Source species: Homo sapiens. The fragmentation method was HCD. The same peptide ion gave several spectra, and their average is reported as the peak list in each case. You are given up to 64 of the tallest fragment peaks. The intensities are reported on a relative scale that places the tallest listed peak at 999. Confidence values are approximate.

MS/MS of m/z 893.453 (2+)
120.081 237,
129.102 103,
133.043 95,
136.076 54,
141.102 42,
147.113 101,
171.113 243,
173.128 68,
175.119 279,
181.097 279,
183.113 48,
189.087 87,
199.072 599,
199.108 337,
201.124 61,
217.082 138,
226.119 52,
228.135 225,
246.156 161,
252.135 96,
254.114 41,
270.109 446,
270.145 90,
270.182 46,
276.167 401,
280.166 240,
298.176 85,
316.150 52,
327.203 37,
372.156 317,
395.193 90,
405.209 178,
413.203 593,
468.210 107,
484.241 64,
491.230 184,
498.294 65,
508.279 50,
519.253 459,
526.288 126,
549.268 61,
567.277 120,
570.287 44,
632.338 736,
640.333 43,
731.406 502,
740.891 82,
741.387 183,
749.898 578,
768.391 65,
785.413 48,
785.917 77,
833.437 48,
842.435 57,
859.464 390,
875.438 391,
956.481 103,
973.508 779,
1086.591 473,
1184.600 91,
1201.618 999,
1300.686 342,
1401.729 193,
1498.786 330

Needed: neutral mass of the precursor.
1784.891 Da, found by subtracting 1.00728 from the m/z and multiplying the difference by 2.

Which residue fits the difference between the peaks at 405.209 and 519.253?
Taking the difference yields 114.044, in agreement with asparagine (N), residue mass 114.043.

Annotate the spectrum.
y1 +R 175.119, y2 +T 276.167, y3 +E 405.209, y4 +N 519.253, y5 +L 632.338, y6 +V 731.406, y7 +Q 859.464, y8 +N 973.508, y9 +L 1086.591, y10 +D 1201.618, y11 +V 1300.686, y12 +T 1401.729, y13 +P 1498.786, y13(2+) 749.898, y14(2+) +A 785.413, b2 +DT 217.082, y7-NH3 842.435, y8-NH3 956.481, y10-NH3 1184.600, y13-H2O(2+) 740.891, y13-NH3(2+) 741.387, b2-H2O 199.072, b3-H2O 270.109, b5-H2O 468.210, b6-H2O 567.277, a2 189.087, internal PT-CO 171.113, internal TV-CO 173.128, internal PT-H2O 181.097, internal TV-H2O 183.113, internal PT 199.108, internal TV 201.124, internal LN 228.135, internal TAP-H2O 252.135, internal TAP 270.145, internal PTV-H2O 280.166, internal PTV 298.176, internal TVD 316.150, internal VLN 327.203, internal PTVD 413.203, internal PTVDL 526.288, internal PTVDLN 640.333, y14(2+) M+1 785.917

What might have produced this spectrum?
DTAPTVDLNQVLNETR
Certainty: very high